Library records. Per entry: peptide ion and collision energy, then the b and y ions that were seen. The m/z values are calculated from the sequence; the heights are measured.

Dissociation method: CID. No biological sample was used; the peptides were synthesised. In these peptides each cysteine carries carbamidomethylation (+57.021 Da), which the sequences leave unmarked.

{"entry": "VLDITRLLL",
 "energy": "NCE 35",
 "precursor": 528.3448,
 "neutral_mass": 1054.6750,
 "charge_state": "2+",
 "mass": [213.160, 245.186, 328.187, 349.713, 358.270, 364.755, 406.255, 422.269, 441.271, 462.797, 478.811, 514.371, 542.318, 615.419, 698.420, 728.503, 811.504, 843.530, 924.588, 956.614],
 "height": [17, 10, 16, 3, 3, 1, 24, 1, 10, 100, 3, 9, 2, 28, 10, 11, 48, 61, 26, 2],
 "ann": ["b2", "y2", "b3", "b6++", "y3", "y6++", "b7++", "y7++", "b4", "b8++", "y8++", "y4", "b5", "y5", "b6", "y6", "b7", "y7", "b8", "y8"]}

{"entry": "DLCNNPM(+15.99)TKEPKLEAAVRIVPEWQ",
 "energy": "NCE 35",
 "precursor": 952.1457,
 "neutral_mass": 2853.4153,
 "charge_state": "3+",
 "mass": [333.156, 389.149, 462.198, 464.256, 503.192, 549.309, 559.251, 610.258, 617.235, 649.349, 658.320, 714.288, 722.832, 771.404, 779.374, 843.895, 861.323, 879.413, 882.986, 914.932, 927.505, 962.371, 964.466, 997.557, 1026.573, 1042.517, 1071.075, 1090.466, 1097.610, 1099.059, 1119.601, 1168.647, 1176.623, 1197.119, 1219.508, 1233.644, 1297.690, 1313.659, 1316.561, 1410.774, 1444.656, 1538.869, 1557.740, 1635.922, 1686.783, 1757.820, 1764.964, 1828.857, 1893.059, 1927.925],
 "height": [18, 3, 1, 1, 1, 1, 100, 3, 4, 1, 8, 1, 2, 4, 7, 8, 2, 15, 16, 14, 10, 2, 3, 2, 10, 11, 1, 3, 9, 15, 8, 12, 7, 2, 20, 6, 13, 4, 1, 7, 1, 1, 1, 1, 1, 1, 1, 1, 1, 1],
 "ann": ["y2", "b3", "y3", "y7++", "b4", "y9++", "y4", "b10++", "b5", "y11++", "y5", "b6", "b12++", "y6", "b13++", "b14++", "b7", "b15++", "y15++", "b16++", "y7", "b8", "b17++", "y17++", "y8", "b18++", "y18++", "b9", "y9", "b19++", "y19++", "y10", "y20++", "b21++", "b10", "y21++", "y11", "y22++", "b11", "y12", "b12", "y13", "b13", "y14", "b14", "b15", "y15", "b16", "y16", "b17"]}

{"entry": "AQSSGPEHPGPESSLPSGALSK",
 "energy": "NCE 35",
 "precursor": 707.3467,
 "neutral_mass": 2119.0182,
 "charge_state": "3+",
 "mass": [200.103, 234.145, 238.147, 287.135, 330.190, 347.229, 374.167, 386.732, 418.266, 430.248, 431.188, 446.201, 473.764, 474.712, 475.287, 523.239, 528.241, 562.320, 586.812, 587.760, 657.284, 659.372, 663.849, 674.792, 731.334, 732.378, 772.456, 779.860, 794.343, 823.376, 845.426, 851.887, 859.488, 873.936, 891.396, 917.453, 943.948, 946.520, 948.417, 960.969, 987.464, 1045.470, 1075.563, 1172.616, 1174.512, 1229.637, 1261.544, 1326.690, 1348.576, 1461.661, 1463.749],
 "height": [1, 1, 1, 1, 2, 1, 1, 1, 1, 1, 1, 1, 1, 1, 1, 1, 1, 1, 1, 1, 1, 26, 13, 1, 10, 8, 2, 1, 2, 1, 16, 1, 1, 20, 1, 31, 1, 2, 1, 100, 1, 1, 1, 1, 1, 1, 1, 1, 1, 1, 1],
 "ann": ["b2", "y2", "y5++", "b3", "y7++", "y3", "b4", "y8++", "y4", "y9++", "b5", "b9++", "y10++", "b10++", "y5", "b11++", "b6", "y6", "y12++", "b12++", "b7", "y7", "y14++", "b14++", "b15++", "y15++", "y8", "b16++", "b8", "b17++", "y17++", "b18++", "y9", "y18++", "b9", "y19++", "b20++", "y10", "b10", "y20++", "b21++", "b11", "y11", "y12", "b12", "y13", "b13", "y14", "b14", "b15", "y15"]}

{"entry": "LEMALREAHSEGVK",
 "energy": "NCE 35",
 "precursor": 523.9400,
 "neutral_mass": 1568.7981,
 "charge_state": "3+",
 "mass": [152.105, 243.134, 246.181, 260.142, 303.203, 328.672, 357.702, 364.190, 374.174, 422.223, 432.245, 445.212, 457.742, 519.277, 558.296, 563.304, 569.787, 598.823, 634.309, 656.336, 662.819, 664.343, 712.354, 714.397, 727.373, 728.864, 843.439, 856.416, 914.476, 1012.517, 1051.535],
 "height": [1, 12, 1, 1, 2, 2, 2, 7, 1, 1, 1, 1, 1, 1, 1, 4, 2, 9, 3, 5, 4, 100, 9, 1, 1, 26, 4, 1, 1, 1, 1],
 "ann": ["y3++", "b2", "y2", "y5++", "y3", "y6++", "b6++", "y7++", "b3", "b7++", "y4", "b4", "b8++", "y5", "b5", "y10++", "b10++", "y11++", "b11++", "y6", "b12++", "y12++", "b13++", "b6", "y7", "y13++", "b7", "y8", "b8", "y9", "b9"]}

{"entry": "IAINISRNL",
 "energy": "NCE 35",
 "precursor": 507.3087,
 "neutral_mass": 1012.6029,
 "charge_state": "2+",
 "mass": [185.128, 246.145, 298.213, 301.685, 384.740, 402.246, 412.255, 415.248, 441.761, 450.767, 489.278, 525.340, 602.362, 612.372, 716.405, 768.473, 829.489, 882.516, 900.526],
 "height": [15, 9, 10, 1, 4, 12, 28, 45, 31, 4, 100, 23, 24, 3, 52, 25, 31, 8, 7],
 "ann": ["b2", "y2", "b3", "y5++", "b7++", "y3", "b4", "y7++", "b8++", "y8++", "y4", "b5", "y5", "b6", "y6", "b7", "y7", "b8", "y8"]}

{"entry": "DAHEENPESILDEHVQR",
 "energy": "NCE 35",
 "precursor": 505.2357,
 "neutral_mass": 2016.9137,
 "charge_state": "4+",
 "mass": [152.092, 175.119, 187.071, 223.454, 227.090, 270.156, 291.611, 303.178, 324.130, 334.677, 348.633, 366.196, 397.159, 402.246, 409.211, 441.561, 448.733, 453.173, 461.680, 479.576, 539.305, 539.566, 548.791, 561.739, 565.604, 582.215, 613.312, 615.275, 618.281, 661.839, 668.347, 675.794, 696.258, 718.860, 740.315, 783.374, 783.381, 793.311, 808.845, 847.903, 896.458, 916.432, 922.354, 922.408, 1009.386, 1009.543],
 "height": [1, 1, 1, 1, 4, 1, 1, 1, 1, 5, 7, 3, 9, 1, 1, 57, 18, 13, 41, 2, 2, 2, 100, 1, 1, 4, 4, 1, 1, 9, 1, 3, 26, 1, 1, 2, 2, 1, 1, 1, 1, 1, 1, 1, 1, 1],
 "ann": ["y2++", "y1", "b2", "y5+++", "b4++", "y4++", "b5++", "y2", "b3", "y5++", "b6++", "y9+++", "b7++", "y3", "y10+++", "y11+++", "y7++", "b4", "b8++", "y12+++", "y4", "b14+++", "y9++", "b10++", "y14+++", "b5", "y10++", "b16+++", "b11++", "y11++", "y5", "b12++", "b6", "y12++", "b13++", "y6", "y13++", "b7", "b14++", "y14++", "y7", "y15++", "b8", "b16++", "b9", "y8"]}

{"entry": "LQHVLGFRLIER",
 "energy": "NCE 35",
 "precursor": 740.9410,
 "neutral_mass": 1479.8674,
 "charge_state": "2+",
 "mass": [242.150, 304.162, 379.209, 398.229, 417.246, 417.253, 476.280, 478.277, 502.306, 530.330, 532.822, 551.840, 589.364, 591.361, 620.370, 648.383, 653.885, 684.399, 686.431, 795.451, 833.499, 890.521, 951.552, 1003.605, 1064.636, 1102.673, 1177.720, 1239.732, 1306.763],
 "height": [4, 8, 41, 1, 5, 5, 2, 27, 1, 19, 7, 8, 8, 19, 43, 9, 10, 6, 5, 7, 2, 16, 11, 17, 6, 6, 13, 3, 100],
 "ann": ["b2", "y2", "b3", "b7++", "y3", "y6++", "b8++", "b4", "y8++", "y4", "b9++", "y9++", "b10++", "b5", "y10++", "b6", "b11++", "y11++", "y5", "b7", "y6", "y7", "b8", "y8", "b9", "y9", "b10", "y10", "b11"]}

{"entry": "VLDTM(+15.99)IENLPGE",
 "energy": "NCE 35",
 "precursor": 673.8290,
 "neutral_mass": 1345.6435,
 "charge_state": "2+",
 "mass": [205.082, 213.160, 302.135, 328.187, 415.219, 429.234, 529.262, 576.270, 658.304, 689.354, 771.388, 818.396, 918.424, 932.439, 1019.471, 1045.523, 1134.498, 1142.576, 1199.598, 1247.582],
 "height": [1, 2, 60, 1, 8, 1, 5, 6, 18, 24, 5, 9, 1, 9, 2, 100, 1, 1, 3, 1],
 "ann": ["y2", "b2", "y3", "b3", "y4", "b4", "y5", "b5", "y6", "b6", "y7", "b7", "y8", "b8", "y9", "b9", "y10", "b10", "b11", "y11"]}

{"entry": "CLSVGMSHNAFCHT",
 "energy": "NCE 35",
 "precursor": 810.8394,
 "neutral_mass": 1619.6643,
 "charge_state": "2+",
 "mass": [257.124, 274.122, 361.154, 417.155, 436.691, 460.222, 487.201, 517.244, 529.231, 564.224, 581.232, 602.766, 630.766, 635.261, 648.284, 674.282, 682.781, 730.824, 735.316, 749.304, 751.310, 872.375, 886.362, 973.394, 986.418, 1057.455, 1104.435, 1161.456, 1204.524, 1260.525, 1347.557, 1364.554],
 "height": [9, 13, 24, 16, 3, 5, 10, 7, 4, 27, 11, 6, 17, 28, 9, 74, 10, 14, 25, 38, 94, 13, 31, 57, 17, 25, 21, 100, 38, 21, 41, 39],
 "ann": ["y2", "b2", "b3", "y3", "b8++", "b4", "y8++", "b5", "b10++", "y4", "y10++", "b11++", "y11++", "y5", "b6", "y12++", "b12++", "y13++", "b7", "y6", "b13++", "b8", "y7", "y8", "b9", "b10", "y9", "y10", "b11", "y11", "y12", "b12"]}

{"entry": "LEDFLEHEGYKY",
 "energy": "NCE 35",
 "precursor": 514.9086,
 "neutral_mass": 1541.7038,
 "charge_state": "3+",
 "mass": [182.081, 237.123, 243.134, 310.176, 330.155, 358.161, 398.685, 442.711, 463.206, 473.239, 505.229, 507.232, 519.748, 530.261, 535.743, 593.282, 617.275, 618.313, 650.796, 659.304, 681.322, 715.317, 747.356, 796.362, 884.415, 925.405, 1013.457, 1038.489, 1185.557, 1233.542],
 "height": [1, 1, 9, 1, 1, 2, 1, 1, 2, 1, 2, 1, 1, 1, 1, 6, 1, 1, 100, 1, 1, 22, 1, 1, 1, 1, 1, 1, 1, 1],
 "ann": ["y1", "y3++", "b2", "y2", "y5++", "b3", "y6++", "b7++", "y7++", "y3", "b4", "b8++", "y8++", "y4", "b9++", "y9++", "b10++", "b5", "y10++", "y5", "b11++", "y11++", "b6", "y6", "b7", "y7", "b8", "y8", "y9", "b10"]}

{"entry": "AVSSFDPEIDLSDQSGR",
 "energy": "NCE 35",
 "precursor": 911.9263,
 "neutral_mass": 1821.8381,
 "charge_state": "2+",
 "mass": [258.145, 319.172, 439.204, 447.231, 492.245, 560.267, 562.258, 607.272, 608.794, 649.290, 666.307, 704.325, 739.842, 762.374, 783.358, 826.874, 833.368, 876.408, 877.401, 946.452, 990.485, 1061.479, 1119.528, 1174.563, 1216.580, 1261.595, 1331.607, 1376.622, 1478.676, 1504.680, 1565.708, 1591.712, 1648.734, 1652.740],
 "height": [1, 3, 1, 6, 3, 1, 10, 24, 6, 17, 4, 1, 1, 16, 7, 38, 7, 3, 43, 15, 8, 6, 3, 11, 100, 6, 42, 3, 8, 3, 2, 3, 1, 3],
 "ann": ["b3", "y3", "y8++", "y4", "b5", "y10++", "y5", "b6", "y11++", "y6", "y12++", "b7", "y13++", "y7", "y14++", "y15++", "b8", "y16++", "y8", "b9", "y9", "b10", "y10", "b11", "y11", "b12", "y12", "b13", "y13", "b14", "y14", "b15", "b16", "y15"]}

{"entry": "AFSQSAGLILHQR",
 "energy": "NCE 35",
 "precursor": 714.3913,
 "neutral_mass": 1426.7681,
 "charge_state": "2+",
 "mass": [219.113, 303.178, 306.145, 390.248, 418.759, 434.203, 440.236, 454.277, 497.793, 521.235, 553.320, 561.823, 563.306, 592.273, 605.339, 627.336, 649.294, 666.405, 678.873, 762.378, 779.489, 836.510, 875.462, 907.547, 988.546, 994.579, 1122.638, 1125.605, 1209.670, 1253.664],
 "height": [3, 20, 2, 1, 1, 3, 56, 2, 9, 6, 100, 10, 1, 7, 72, 2, 7, 53, 13, 11, 18, 90, 15, 48, 10, 54, 7, 27, 10, 9],
 "ann": ["b2", "y2", "b3", "y6++", "y7++", "b4", "y3", "y8++", "y9++", "b5", "y4", "y10++", "b11++", "b6", "y11++", "b12++", "b7", "y5", "y12++", "b8", "y6", "y7", "b9", "y8", "b10", "y9", "y10", "b11", "y11", "b12"]}